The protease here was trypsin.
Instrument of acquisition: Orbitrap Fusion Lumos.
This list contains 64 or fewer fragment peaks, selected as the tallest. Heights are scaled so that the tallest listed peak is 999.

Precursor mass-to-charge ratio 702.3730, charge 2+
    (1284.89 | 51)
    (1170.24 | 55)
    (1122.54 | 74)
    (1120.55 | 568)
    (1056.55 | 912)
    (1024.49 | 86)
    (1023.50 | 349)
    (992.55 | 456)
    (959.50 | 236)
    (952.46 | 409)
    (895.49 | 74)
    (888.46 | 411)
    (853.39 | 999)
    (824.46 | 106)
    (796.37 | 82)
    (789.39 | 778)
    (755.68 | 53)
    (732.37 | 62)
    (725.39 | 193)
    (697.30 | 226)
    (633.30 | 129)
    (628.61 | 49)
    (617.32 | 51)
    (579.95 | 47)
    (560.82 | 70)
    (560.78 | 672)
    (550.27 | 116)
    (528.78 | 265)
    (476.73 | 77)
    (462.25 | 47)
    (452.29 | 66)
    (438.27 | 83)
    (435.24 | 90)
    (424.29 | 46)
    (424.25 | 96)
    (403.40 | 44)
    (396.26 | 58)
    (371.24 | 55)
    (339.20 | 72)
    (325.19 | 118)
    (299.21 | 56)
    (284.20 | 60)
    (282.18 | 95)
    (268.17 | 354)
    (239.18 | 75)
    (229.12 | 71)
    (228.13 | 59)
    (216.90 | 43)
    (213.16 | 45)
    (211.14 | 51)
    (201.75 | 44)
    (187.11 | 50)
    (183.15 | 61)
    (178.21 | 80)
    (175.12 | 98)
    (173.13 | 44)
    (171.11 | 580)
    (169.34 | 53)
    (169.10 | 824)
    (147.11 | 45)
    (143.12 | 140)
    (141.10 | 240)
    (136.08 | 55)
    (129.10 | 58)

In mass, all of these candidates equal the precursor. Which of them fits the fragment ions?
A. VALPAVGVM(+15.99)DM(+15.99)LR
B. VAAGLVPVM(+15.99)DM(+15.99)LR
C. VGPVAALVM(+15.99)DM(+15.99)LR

Option A.

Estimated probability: 0.99
Explained peaks: {"y1": 175.12, "y3": 435.24, "y4": 550.27, "y5": 697.30, "y6": 796.37, "y7": 853.39, "y8": 952.46, "y8++": 476.73, "y9": 1023.50, "y10": 1120.55, "y10++": 560.78, "y11++": 617.32, "b2": 171.11, "b3": 284.20, "b5": 452.29, "y3-CH4SO": 371.24, "y5-CH4SO": 633.30, "y6-CH4SO": 732.37, "y7-CH4SO": 789.39, "y8-CH4SO": 888.46, "y9-CH4SO": 959.50, "y10-CH4SO": 1056.55, "y10-CH4SO++": 528.78, "a2": 143.12, "int(AVG)": 228.13, "int(PAV)": 268.17, "int(ALP)": 282.18, "int(PAVG)": 325.19, "int(PAVGV)": 424.25}